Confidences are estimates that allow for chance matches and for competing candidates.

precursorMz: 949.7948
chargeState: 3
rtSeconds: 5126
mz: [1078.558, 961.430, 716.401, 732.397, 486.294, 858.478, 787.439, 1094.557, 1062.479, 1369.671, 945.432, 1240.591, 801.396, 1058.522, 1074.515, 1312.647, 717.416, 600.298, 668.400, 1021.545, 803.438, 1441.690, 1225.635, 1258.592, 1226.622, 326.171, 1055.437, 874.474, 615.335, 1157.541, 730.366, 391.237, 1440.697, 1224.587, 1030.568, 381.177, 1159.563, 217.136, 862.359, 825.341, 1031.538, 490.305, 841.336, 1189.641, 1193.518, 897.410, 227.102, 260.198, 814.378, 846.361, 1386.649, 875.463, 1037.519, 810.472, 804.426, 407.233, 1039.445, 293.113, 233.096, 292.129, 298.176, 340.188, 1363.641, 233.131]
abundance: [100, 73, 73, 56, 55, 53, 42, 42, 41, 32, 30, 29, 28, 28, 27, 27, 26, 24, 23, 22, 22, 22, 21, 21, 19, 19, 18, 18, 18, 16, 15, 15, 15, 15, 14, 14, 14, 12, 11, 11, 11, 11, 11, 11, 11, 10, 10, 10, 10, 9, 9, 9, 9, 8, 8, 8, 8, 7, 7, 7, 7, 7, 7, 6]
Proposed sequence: M[+15.9949]LDNKDEVLTTMAGSFGYAAPEVMLK
Assignment confidence: 75%
Also possible: MLDNKDEVLTTM[+15.9949]AGSFGYAAPEVMLK (confidence 25%)
The fragments leave the site open.
Species: Sordaria macrospora; Observed mass: 2846.363 Da
Annotated peaks for the leading candidate:
y2 +LK: 260.20
y3 +M: 391.24
y4 +V: 490.31
y6 +PE: 716.40
y7 +A: 787.44
y8 +A: 858.48
y9 +Y: 1021.55
y10 +G: 1078.56
y11 +F: 1225.64
y12 +S: 1312.65
y13 +G: 1369.67
b7: 862.36
b8 +V: 961.43
b9 +L: 1074.52
b10-H2O: 1157.54
b11-H2O: 1258.59
a2: 233.13
internal PE: 227.10
internal TM: 233.10
internal GSF: 292.13
internal PEV: 326.17

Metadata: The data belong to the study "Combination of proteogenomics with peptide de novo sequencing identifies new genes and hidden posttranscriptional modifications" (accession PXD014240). The sample originates from Sordaria macrospora. Sample conditions: strain: R19027 (wild type); genotype: wild type; genome: PRJNA391581; material: mycelium; time: 7 days; medium: BMM liquid medium; method: trypsin digestion, pH 8. Digestion: trypsin.